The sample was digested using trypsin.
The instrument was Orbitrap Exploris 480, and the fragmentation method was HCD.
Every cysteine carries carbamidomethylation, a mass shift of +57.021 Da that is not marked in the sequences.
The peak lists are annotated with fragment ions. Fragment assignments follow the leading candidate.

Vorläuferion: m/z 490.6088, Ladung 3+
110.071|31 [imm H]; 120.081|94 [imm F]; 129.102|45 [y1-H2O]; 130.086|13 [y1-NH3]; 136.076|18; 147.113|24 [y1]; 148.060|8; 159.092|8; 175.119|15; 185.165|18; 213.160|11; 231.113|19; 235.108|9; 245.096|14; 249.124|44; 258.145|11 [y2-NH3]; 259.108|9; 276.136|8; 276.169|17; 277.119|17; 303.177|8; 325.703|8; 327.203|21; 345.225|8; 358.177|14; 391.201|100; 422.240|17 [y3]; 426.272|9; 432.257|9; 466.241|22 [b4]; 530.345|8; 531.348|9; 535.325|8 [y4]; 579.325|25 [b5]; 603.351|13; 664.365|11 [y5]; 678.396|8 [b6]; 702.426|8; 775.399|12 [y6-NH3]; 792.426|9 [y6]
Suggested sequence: LSHQLVQEIFQK
Reliability: almost certain, 99%
Modifications: none | Elemental formula: C67H108N18O19 | Intensity explained: 44% | Residues the ladder does not order: L1-Q4, F10-Q11